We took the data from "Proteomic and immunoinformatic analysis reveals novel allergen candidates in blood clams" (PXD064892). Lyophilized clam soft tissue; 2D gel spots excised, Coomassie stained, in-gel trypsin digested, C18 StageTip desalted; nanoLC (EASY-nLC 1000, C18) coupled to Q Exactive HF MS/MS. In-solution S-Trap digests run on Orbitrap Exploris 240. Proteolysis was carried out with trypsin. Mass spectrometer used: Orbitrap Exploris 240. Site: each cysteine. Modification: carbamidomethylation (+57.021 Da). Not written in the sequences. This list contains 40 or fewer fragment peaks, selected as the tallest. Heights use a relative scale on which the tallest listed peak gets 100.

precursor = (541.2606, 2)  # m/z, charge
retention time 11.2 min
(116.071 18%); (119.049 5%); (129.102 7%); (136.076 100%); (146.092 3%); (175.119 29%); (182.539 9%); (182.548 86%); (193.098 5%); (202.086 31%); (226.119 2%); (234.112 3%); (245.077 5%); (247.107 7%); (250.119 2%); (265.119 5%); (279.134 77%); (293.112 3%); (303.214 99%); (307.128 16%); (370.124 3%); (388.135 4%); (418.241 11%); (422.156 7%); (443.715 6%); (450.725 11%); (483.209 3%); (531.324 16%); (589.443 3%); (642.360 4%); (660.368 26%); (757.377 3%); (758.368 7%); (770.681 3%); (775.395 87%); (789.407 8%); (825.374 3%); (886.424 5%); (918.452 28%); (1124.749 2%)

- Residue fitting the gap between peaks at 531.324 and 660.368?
  Gap: 129.044 | Match: glutamate (E) | Residue mass: 129.043

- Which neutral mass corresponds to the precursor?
  A neutral mass of 1080.507 Da follows from (m/z − 1.00728) × 2.

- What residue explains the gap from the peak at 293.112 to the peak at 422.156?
  Subtraction gives 129.044, which matches the residue mass of glutamate (E) (129.043).

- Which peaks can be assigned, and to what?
  175.119 [y1+ +R]; 303.214 [y2+ +K]; 418.241 [y3+ +N(+0.98)]; 531.324 [y4+ +I]; 660.368 [y5+ +E]; 789.407 [y6+ +E]; 918.452 [y7+ +E]; 293.112 [b2+ +YE]; 422.156 [b3+ +E]; 642.360 [y5-H2O+]; 450.725 [y7-H2O++]; 265.119 [a2+]; 370.124 [internal-EEE-H2O]; 388.135 [internal-EEE]; 136.076 [Imm-Y]

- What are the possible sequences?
  YEEEIN(+0.98)KR
How sure: 0.99

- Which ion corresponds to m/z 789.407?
  The ion at m/z 789.407 is y6+, corresponding to the last 6 residues (EEINKR), charge 1+.